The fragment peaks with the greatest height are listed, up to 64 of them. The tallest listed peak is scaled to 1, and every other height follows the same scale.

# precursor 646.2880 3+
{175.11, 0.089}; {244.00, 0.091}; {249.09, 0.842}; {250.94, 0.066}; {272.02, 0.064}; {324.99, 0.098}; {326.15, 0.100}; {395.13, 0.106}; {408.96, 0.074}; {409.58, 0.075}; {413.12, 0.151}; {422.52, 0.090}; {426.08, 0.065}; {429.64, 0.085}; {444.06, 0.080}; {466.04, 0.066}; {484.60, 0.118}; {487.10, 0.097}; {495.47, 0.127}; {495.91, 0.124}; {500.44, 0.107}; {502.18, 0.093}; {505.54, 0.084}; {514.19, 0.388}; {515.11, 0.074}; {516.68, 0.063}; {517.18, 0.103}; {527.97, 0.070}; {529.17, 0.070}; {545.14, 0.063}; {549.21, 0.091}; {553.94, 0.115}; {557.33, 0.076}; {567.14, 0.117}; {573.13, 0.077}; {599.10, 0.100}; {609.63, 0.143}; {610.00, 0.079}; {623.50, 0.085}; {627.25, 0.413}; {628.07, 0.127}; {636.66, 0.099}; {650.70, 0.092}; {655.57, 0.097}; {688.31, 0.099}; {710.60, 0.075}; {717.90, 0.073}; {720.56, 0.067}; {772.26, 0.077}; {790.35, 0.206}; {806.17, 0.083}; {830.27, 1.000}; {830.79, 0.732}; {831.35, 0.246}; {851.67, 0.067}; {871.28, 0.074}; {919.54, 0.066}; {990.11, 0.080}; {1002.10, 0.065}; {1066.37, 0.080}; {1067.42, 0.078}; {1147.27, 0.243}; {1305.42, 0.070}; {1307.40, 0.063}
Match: GGEVM(ox)HDEFEYLTHTR
Conf.: 0.99
Chemical formula: C83H121N23O29S; Monoisotopic mass: 1935.8421 Da; Error: +0.0 ppm; Share of listed intensity explained: 26%; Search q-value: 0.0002; Protein: Uncharacterized protein (H16_A2510, Q0K8S3); Taxon: Cupriavidus necator; Stretches of unproven order: G1-E3, V4-E8, F9-E10, H14-T15
Ion assignments: 175.11 is y1, 244.00 is b3, 324.99 is b4-H2O, 395.13 is y3-H2O, 413.12 is y3, 514.19 is y4, 515.11 is y4 isotope, 627.25 is y5, 628.07 is y5 isotope, 655.57 is b11++ or y10++, 772.26 is y6-H2O, 790.35 is y6, 871.28 is b8, 1066.37 is y8, 1147.27 is b10

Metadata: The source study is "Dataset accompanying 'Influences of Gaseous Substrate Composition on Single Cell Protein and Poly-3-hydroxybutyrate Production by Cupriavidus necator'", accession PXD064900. Biological source: Cupriavidus necator H16. Cupriavidus necator was grown in bioreactors on different H2:CO2 gas ratios (1:1, 3:1, 8:1) to study single cell protein and PHB production. Cell pellets were sampled on days 0, 1 and 7 for label-free proteomics to compare protein expression across gas ratios and time. Recorded for this sample: strain: H16 (ATCC 17699); material: cell pellet; medium: defined minimal medium DSM 55 modified. Enzymatic digestion was performed using trypsin. The instrument in this experiment was Orbitrap Fusion Lumos. Expect fragment mass errors of up to 0.5 m/z.